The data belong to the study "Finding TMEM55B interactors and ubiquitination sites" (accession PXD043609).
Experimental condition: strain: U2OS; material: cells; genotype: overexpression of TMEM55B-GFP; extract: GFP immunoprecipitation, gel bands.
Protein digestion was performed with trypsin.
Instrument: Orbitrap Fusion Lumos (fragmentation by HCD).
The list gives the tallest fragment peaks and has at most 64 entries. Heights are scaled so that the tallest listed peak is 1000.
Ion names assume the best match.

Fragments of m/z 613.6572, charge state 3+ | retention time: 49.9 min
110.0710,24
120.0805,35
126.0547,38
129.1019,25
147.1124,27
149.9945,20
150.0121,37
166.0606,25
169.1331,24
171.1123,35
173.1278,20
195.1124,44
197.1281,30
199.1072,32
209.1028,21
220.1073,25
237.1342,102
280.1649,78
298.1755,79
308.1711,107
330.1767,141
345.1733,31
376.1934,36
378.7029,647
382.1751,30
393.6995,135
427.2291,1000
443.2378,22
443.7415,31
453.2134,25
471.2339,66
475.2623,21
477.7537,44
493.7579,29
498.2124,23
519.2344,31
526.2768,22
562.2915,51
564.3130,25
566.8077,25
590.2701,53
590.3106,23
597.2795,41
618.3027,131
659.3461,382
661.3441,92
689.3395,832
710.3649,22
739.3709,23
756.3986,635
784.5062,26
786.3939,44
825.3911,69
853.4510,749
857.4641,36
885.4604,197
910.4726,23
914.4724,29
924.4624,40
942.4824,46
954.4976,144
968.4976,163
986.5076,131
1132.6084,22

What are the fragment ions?
ion	m/z
immonium H	110.0710
immonium F	120.0805
int. PV-CO	169.1331
int. TP-CO	171.1123
int. PP	195.1124
int. PV	197.1281
int. TP	199.1072
int. HA	209.1028
b2	237.1342
int. PVT-H2O	280.1649
int. PVT	298.1755
b3	308.1711
y7 2+	330.1767
b6 2+	345.1733
y4	376.1934
y8 2+	378.7029
int. AYF	382.1751
b7 2+	393.6995
y9 2+	427.2291
b8 2+	443.2378
int. AYFA	453.2134
b4	471.2339
y5	475.2623
y10 2+	477.7537
b9 2+	493.7579
int. HAYF	519.2344
y6	562.2915
y12-H2O 2+	566.8077
a5	590.3106
b5	618.3027
y7	659.3461
a6	661.3441
b6	689.3395
y8-NH3	739.3709
y8	756.3986
b7	786.3939
y9	853.4510
a8	857.4641
b8	885.4604
y10	954.4976
b9-H2O	968.4976
b9	986.5076
y12-H2O	1132.6084

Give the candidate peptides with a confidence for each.
VHAYFAPVTPPPSVGGSR
Conf.: confident, 99%

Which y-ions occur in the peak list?
y4, y5, y6, y7, y8, y9 and y10.

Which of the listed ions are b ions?
b2, b3, b4, b5, b6, b7, b8 and b9.